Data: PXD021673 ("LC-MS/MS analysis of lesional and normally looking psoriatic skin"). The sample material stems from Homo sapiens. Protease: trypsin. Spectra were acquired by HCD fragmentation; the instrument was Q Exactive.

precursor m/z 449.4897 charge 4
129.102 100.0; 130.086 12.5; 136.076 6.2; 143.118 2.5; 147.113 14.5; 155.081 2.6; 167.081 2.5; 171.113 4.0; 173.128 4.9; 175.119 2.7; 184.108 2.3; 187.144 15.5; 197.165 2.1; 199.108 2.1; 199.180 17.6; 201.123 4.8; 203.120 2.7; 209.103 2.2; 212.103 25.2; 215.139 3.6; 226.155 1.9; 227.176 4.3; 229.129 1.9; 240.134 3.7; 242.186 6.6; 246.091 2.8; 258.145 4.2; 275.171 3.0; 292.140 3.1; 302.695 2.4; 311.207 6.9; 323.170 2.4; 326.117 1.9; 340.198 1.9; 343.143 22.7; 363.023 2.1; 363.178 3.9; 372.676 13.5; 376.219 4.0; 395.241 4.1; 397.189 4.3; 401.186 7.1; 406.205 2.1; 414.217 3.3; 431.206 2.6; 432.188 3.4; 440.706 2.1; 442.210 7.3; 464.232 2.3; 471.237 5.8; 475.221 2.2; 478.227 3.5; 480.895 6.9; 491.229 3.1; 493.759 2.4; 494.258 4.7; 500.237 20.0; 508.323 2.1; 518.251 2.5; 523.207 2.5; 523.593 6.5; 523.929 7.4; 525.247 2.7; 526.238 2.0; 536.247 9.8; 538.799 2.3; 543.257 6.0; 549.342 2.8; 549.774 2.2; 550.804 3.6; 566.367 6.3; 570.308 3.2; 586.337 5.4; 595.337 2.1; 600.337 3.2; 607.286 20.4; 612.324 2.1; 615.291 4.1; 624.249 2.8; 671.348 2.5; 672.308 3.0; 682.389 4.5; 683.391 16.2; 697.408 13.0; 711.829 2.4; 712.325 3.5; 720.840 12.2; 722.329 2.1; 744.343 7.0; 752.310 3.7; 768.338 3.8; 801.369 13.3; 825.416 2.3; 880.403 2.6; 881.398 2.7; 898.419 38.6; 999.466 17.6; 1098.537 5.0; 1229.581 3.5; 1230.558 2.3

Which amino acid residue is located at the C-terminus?
Lysine, i.e. K.

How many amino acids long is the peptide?
The peptide is 16 residues long.

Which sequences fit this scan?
{"LLKPNMVTPGHAC(cam)TQK": "99%"}

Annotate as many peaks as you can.
ion	m/z
y(1)-H2O	129.102
y(1)-NH3	130.086
y(1)	147.113
int(PG)	155.081
int(TP-CO)	171.113
int(VT-CO)	173.128
int(PN-CO)	184.108
int(TP)	199.108
a(2)	199.180
int(VT)	201.123
int(HA)	209.103
int(PN)	212.103
int(KP)	226.155
b(2)	227.176
int(LK)	242.186
int(NM)	246.091
y(2)-NH3	258.145
y(2)	275.171
int(PGH)	292.140
b(6)-H2O++	340.198
int(PNM)	343.143
int(PGHA)	363.178
y(6)++	372.676
y(3)	376.219
y(7)++	401.186
y(8)-H2O++	440.706
int(PNMV)	442.210
int(KPNM)	471.237
y(13)+++	480.895
y(9)-H2O++	491.229
y(9)++	500.237
int(PGHAC(cam))	523.207
y(14)+++	523.593
y(14)+++ 13C	523.929
y(4)	536.247
int(PNMVT)	543.257
b(5)-NH3	549.342
y(10)++	549.774
b(5)	566.367
y(5)	607.286
y(11)++	615.291
y(12)++	672.308
b(6)	697.408
y(13)-H2O++	711.829
y(13)-NH3++	712.325
y(13)++	720.840
y(6)	744.343
y(7)	801.369
y(8)-H2O	880.403
y(8)-NH3	881.398
y(8)	898.419
y(9)	999.466
y(10)	1098.537
y(11)	1229.581

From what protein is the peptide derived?
Fructose-bisphosphate aldolase A (ALDOA, P04075), residues 228 to 243.

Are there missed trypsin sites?
No missed sites.